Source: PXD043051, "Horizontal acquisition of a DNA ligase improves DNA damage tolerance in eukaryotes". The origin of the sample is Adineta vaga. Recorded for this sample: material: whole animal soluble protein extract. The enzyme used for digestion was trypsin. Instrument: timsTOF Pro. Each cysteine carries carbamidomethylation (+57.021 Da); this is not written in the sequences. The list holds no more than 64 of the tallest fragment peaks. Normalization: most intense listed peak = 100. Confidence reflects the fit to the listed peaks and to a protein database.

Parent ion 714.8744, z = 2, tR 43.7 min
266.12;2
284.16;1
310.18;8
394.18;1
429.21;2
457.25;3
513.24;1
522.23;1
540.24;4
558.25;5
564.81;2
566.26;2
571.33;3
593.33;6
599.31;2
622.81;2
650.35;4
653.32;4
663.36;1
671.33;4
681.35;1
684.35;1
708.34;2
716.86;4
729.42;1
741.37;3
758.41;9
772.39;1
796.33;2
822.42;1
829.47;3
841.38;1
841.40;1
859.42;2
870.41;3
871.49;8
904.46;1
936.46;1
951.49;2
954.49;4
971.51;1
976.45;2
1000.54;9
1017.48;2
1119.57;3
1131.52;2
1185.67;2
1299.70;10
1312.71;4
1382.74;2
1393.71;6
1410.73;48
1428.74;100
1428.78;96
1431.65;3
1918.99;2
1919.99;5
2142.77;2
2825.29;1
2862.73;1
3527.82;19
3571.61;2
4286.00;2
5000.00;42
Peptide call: ENGKEITSIFYK (confidence 99%)
Elemental formula: C65H101N15O21
Calculated monoisotopic mass: 1427.7296 Da
Error: +3.2 ppm
Measured neutral mass: 1427.734 Da
Stretches of unproven order: Y11-K12
Ions assigned:
ion	m/z
y2 +YK	310.18
y3 +F	457.25
y6 +TSI	758.41
y7 +I	871.49
y8 +E	1000.54
y9^2 +K	564.81
y10^2 +G	593.33
y11 +N	1299.70
y11^2	650.35
b4	429.21
b5 +E	558.25
b6 +I	671.33
b7 +T	772.39
b8 +S	859.42
b10 +IF	1119.57
b5-H2O	540.24
b8-H2O	841.40
b9-H2O	954.49
parent	1428.74